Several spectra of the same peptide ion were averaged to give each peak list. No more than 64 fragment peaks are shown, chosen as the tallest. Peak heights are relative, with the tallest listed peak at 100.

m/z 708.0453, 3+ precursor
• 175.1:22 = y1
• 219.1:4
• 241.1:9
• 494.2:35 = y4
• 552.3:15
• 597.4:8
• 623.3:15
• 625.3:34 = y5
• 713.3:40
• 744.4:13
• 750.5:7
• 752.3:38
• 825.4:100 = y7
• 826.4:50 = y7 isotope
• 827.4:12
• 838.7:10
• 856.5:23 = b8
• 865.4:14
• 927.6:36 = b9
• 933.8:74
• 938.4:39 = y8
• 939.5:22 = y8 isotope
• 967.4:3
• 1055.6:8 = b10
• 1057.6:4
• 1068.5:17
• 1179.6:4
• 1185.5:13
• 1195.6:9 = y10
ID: TTKPSLDLAQEILSMFTAR
Reliability: very strong
Theoretical neutral mass: 2121.1140 Da
Share of listed intensity explained: 56%
Stretches of unproven order: T1-L8, L13-S14, F16-A18

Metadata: The sample was prepared from Zea mays. The spectra were recorded with HCD fragmentation. Low-resolution MS/MS; allow 0.5 m/z on fragment masses.